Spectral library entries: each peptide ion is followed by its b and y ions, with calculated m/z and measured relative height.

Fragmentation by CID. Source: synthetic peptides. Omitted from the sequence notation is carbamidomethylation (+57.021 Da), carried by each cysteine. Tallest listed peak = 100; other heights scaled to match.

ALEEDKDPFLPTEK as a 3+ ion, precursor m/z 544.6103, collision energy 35
185.128 | 8 "b2"; 237.632 | 4 "y4++"; 294.174 | 3 "y5++"; 314.171 | 2 "b3"; 401.185 | 3 "b7++"; 416.234 | 19 "y7++"; 443.214 | 2 "b4"; 449.711 | 4 "b8++"; 473.748 | 2 "y8++"; 474.256 | 40 "y4";
523.245 | 10 "b9++"; 537.795 | 3 "y9++"; 558.241 | 1 "b5"; 579.787 | 25 "b10++"; 587.340 | 18 "y5"; 595.309 | 7 "y10++"; 659.830 | 20 "y11++"; 686.336 | 2 "b6"; 724.351 | 100 "y12++"; 734.408 | 5 "y6";
780.893 | 1 "y13++"; 801.362 | 10 "b7"; 831.461 | 4 "y7"; 898.415 | 3 "b8"; 1045.484 | 7 "b9"; 1158.568 | 1 "b10"

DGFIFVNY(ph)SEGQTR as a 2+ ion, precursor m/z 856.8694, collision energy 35
276.167 | 8 "y2"; 320.124 | 26 "b3"; 404.225 | 6 "y3"; 433.208 | 17 "b4"; 461.247 | 23 "y4"; 517.701 | 3 "y8++"; 567.235 | 5 "y9++"; 580.277 | 23 "b5"; 590.289 | 11 "y5"; 640.769 | 15 "y10++";
677.321 | 40 "y6"; 679.345 | 33 "b6"; 697.311 | 28 "y11++"; 770.845 | 15 "y12++"; 793.388 | 13 "b7"; 799.356 | 10 "y13++"; 920.351 | 25 "y7"; 1034.394 | 100 "y8"; 1036.418 | 20 "b8"; 1123.450 | 7 "b9";
1133.462 | 74 "y9"; 1252.492 | 14 "b10"; 1280.531 | 98 "y10"; 1309.514 | 7 "b11"; 1393.615 | 6 "y11"; 1437.572 | 15 "b12"; 1538.620 | 4 "b13"

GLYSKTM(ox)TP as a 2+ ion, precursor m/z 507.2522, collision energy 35
171.113 | 4 "b2"; 217.118 | 21 "y2"; 334.176 | 9 "b3"; 399.197 | 1 "b7++"; 421.208 | 6 "b4"; 422.199 | 100 "y7++"; 449.721 | 3 "b8++"; 465.201 | 2 "y4"; 549.303 | 1 "b5"; 593.296 | 7 "y5";
680.328 | 29 "y6"; 797.386 | 35 "b7"; 843.392 | 15 "y7"

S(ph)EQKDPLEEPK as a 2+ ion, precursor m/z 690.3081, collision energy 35
244.166 | 28 "y2"; 356.697 | 3 "y6++"; 373.208 | 13 "y3"; 425.107 | 4 "b3"; 478.258 | 3 "y8++"; 502.251 | 8 "y4"; 542.288 | 36 "y9++"; 553.202 | 8 "b4"; 568.729 | 2 "b9++"; 606.809 | 11 "y10++";
615.335 | 3 "y5"; 617.255 | 1 "b10++"; 668.229 | 39 "b5"; 712.388 | 100 "y6"; 827.415 | 40 "y7"; 878.366 | 2 "b7"; 955.509 | 34 "y8"; 1007.408 | 12 "b8"; 1083.568 | 1 "y9"; 1136.451 | 18 "b9"

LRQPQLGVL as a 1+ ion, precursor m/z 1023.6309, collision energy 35
398.251 | 13 "b3"; 401.276 | 1 "y4"; 495.304 | 10 "b4"; 529.334 | 1 "y5"; 623.362 | 8 "b5"; 626.387 | 18 "y6"; 736.446 | 22 "b6"; 754.446 | 3 "y7"; 793.468 | 7 "b7"; 892.536 | 28 "b8";
910.547 | 100 "y8"

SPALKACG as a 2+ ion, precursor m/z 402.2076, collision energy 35
185.092 | 35 "b2"; 236.070 | 4 "y2"; 256.129 | 25 "b3"; 307.107 | 5 "y3"; 310.165 | 14 "y6++"; 358.692 | 100 "y7++"; 364.692 | 39 "b7++"; 369.213 | 19 "b4"; 435.202 | 38 "y4"; 497.308 | 2 "b5";
548.286 | 41 "y5"; 568.345 | 4 "b6"; 619.323 | 93 "y6"; 716.376 | 1 "y7"

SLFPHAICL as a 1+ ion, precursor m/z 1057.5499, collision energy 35
405.217 | 2 "y3"; 582.303 | 12 "b5"; 613.313 | 13 "y5"; 653.341 | 53 "b6"; 710.365 | 100 "y6"; 766.425 | 98 "b7"; 857.434 | 22 "y7"; 926.455 | 40 "b8"

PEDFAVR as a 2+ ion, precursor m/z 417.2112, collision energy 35
175.119 | 6 "y1"; 227.103 | 29 "b2"; 274.187 | 4 "y2"; 342.130 | 17 "b3"; 345.224 | 10 "y3"; 489.198 | 3 "b4"; 492.293 | 23 "y4"; 560.235 | 3 "b5"; 607.320 | 100 "y5"; 659.304 | 2 "b6";
736.362 | 29 "y6"

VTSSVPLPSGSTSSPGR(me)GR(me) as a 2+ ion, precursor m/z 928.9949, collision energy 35
375.187 | 5 "b4"; 466.749 | 4 "y9++"; 473.294 | 2 "y4"; 474.256 | 6 "b5"; 495.260 | 3 "y10++"; 570.347 | 14 "y5"; 587.302 | 35 "y12++"; 643.844 | 2 "y13++"; 657.379 | 7 "y6"; 684.393 | 8 "b7";
692.371 | 100 "y14++"; 741.905 | 24 "y15++"; 744.411 | 5 "y7"; 785.421 | 25 "y16++"; 828.937 | 31 "y17++"; 845.459 | 5 "y8"; 868.477 | 1 "b9"; 879.461 | 8 "y18++"; 989.512 | 5 "y10"; 1076.544 | 4 "y11";
1173.597 | 23 "y12"; 1286.681 | 3 "y13"; 1287.643 | 2 "b14"; 1383.734 | 35 "y14"; 1384.695 | 25 "b15"; 1482.802 | 1 "y15"; 1611.834 | 6 "b17"; 1668.855 | 6 "b18"